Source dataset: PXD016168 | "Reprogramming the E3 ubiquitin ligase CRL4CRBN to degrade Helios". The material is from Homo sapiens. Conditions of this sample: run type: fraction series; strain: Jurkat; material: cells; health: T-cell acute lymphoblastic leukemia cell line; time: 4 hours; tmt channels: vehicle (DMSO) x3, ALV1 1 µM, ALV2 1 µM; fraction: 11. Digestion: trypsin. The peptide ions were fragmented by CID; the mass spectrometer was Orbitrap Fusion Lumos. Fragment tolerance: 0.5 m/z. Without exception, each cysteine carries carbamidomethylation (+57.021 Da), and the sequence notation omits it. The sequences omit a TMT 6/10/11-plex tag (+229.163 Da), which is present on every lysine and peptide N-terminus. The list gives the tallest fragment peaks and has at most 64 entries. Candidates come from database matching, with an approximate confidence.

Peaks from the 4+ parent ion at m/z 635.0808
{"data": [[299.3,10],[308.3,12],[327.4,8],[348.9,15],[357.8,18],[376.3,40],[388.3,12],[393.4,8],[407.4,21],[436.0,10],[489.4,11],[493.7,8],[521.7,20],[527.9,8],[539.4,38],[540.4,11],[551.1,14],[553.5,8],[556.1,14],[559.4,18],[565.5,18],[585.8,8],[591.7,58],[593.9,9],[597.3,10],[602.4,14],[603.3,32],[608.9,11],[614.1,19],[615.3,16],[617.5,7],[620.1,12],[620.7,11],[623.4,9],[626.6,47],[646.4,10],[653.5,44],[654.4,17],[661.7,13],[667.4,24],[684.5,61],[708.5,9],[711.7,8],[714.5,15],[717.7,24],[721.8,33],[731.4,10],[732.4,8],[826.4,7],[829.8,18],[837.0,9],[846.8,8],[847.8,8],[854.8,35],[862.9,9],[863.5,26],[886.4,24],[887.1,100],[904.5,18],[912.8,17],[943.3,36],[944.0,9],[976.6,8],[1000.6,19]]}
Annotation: {"b3^2+": 308.3, "y3^2+": 327.4, "b4^2+": 357.8, "y1": 376.3, "b5^2+": 407.4, "b6^2+": 436.0, "b7^2+": 493.7, "y2": 539.4, "y2 M+1": 540.4, "b8^2+": 551.1, "b13^3+": 591.7, "b3-18": 597.3, "y3": 653.5, "y3 M+1": 654.4, "b4": 714.5, "b16^3+": 721.8, "b12^2+": 829.8, "y12^2+": 862.9, "b13^2+": 886.4, "y13^2+": 912.8, "b14^2+": 943.3}
Peptide call: HFTVVGDDYHAWNINYK
Chance of being right: 99%
Modified residues: only the fixed ones
Chemical formula: C113[13C]8H171N27[15N]2O31
Calculated monoisotopic mass: 2536.2905 Da
Bonds covered: 11 of 16
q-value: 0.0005
Source protein: Voltage-gated hydrogen channel 1 (HVCN1, Q96D96)
Species: Homo sapiens
Order not fixed by the main ion series: H1-T3, Y9-W12